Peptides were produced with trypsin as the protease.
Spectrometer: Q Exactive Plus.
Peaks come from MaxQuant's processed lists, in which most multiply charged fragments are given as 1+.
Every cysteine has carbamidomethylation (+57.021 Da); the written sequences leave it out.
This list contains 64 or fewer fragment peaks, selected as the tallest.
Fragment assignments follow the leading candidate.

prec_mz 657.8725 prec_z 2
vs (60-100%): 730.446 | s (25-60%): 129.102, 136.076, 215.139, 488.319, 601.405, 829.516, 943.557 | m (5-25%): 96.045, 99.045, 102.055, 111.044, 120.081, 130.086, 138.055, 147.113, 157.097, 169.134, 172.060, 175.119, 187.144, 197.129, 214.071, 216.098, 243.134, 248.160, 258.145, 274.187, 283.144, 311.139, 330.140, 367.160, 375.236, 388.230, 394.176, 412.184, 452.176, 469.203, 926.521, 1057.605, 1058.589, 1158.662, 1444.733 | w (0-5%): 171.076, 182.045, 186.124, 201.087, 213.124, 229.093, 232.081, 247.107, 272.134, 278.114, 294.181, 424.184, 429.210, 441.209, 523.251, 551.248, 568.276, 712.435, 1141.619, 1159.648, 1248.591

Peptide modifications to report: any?
Modifications to report: none.

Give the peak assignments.
730.446 [y(6)], 129.102 [a(2)], 601.405 [y(5)], 943.557 [y(8)], 829.516 [y(7)], 488.319 [y(4)], 215.139 [internal LT], 375.236 [y(3)], 175.119 [y(1)], 1057.605 [y(9)], 216.098 [internal TN], 157.097 [b(2)], 243.134 [internal EI], 469.203 [b(5)-NH3], 197.129 [internal LT-H2O], 330.140 [internal TNN], 258.145 [b(3)], 274.187 [y(2)], 187.144 [internal LT-CO], 102.055 [immonium E], 229.093 [internal NN], 712.435 [y(6)-H2O], 429.210 [internal VTNN], 568.276 [b(6)-NH3], 1141.619 [y(10)-NH3]

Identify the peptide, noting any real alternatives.
GVTNNVEILTVR [99%]

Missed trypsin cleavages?
Missed sites: 0.

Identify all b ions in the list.
b2 and b3.

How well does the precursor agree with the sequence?
The calculated value is m/z 657.8724, and the resulting error is +0.1 ppm.